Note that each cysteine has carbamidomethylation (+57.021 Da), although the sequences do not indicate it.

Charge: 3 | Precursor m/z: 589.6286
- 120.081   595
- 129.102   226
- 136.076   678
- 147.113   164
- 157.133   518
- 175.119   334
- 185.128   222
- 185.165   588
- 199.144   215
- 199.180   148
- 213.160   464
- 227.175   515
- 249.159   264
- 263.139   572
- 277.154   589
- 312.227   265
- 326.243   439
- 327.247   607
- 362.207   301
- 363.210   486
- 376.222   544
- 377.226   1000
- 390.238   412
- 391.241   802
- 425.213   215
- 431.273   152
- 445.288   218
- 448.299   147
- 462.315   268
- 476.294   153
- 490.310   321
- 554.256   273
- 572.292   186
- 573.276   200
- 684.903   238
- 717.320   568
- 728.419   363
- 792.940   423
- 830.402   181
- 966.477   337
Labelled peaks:
Y immonium: 136.076
F immonium: 120.081
y5: 717.320
y1: 175.119
y4: 554.256
y3: 425.213
y6: 830.402
Leading candidate: AKDAFLGSFLYEYSR
Conf.: 0.90
Alternatives: n/a
Modifications: none | Calculated monoisotopic mass: 1765.8675 Da | Explained intensity: 19% | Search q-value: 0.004 | Protein match: Albumin (ALB, P02769) | Species: Bos taurus | Observed mass: 1765.864 Da | Peptide ends: one end was not made by the enzyme

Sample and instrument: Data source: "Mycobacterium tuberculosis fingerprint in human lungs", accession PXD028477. The study's record names Homo sapiens and Mycobacterium tuberculosis H37Rv. Sample details: material: exhaled breath condensate; extract: total protein, trypsin digest. Proteolysis was carried out with trypsin. Instrument = Q Exactive HF-X.